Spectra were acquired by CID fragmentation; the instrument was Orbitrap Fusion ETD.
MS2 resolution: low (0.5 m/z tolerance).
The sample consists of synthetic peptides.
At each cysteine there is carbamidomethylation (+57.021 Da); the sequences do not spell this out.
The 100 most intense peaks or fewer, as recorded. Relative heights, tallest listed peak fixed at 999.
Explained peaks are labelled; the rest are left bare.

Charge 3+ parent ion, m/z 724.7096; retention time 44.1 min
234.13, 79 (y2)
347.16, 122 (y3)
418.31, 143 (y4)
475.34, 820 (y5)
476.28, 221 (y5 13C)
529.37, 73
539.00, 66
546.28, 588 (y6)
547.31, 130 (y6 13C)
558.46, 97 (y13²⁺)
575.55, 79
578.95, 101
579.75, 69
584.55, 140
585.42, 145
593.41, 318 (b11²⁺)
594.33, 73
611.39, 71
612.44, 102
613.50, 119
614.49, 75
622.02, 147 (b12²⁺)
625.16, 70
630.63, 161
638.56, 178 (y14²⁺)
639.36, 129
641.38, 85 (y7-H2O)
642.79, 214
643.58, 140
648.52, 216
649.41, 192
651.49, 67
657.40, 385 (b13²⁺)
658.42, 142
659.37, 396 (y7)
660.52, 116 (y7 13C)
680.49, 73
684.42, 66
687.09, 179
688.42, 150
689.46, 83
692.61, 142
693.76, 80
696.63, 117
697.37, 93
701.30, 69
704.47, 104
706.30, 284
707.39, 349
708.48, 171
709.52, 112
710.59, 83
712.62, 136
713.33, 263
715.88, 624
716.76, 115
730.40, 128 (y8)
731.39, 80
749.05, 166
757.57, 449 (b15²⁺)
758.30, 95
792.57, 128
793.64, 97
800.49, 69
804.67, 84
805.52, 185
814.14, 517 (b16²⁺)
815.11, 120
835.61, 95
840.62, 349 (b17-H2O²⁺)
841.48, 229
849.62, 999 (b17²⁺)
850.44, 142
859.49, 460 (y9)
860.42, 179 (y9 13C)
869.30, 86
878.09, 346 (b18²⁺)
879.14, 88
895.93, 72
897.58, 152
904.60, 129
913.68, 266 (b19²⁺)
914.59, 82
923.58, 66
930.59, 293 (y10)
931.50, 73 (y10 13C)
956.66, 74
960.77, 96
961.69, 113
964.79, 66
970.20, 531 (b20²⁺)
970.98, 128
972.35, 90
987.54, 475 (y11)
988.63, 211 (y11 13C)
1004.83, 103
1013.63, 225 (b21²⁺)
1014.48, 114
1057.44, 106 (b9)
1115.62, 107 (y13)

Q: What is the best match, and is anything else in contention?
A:
  LDLRDNGLCGAGAEALAGALSK	secure

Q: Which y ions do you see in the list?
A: y2, y3, y4, y5, y6, y7, y8, y9, y10, y11, y13 and y14.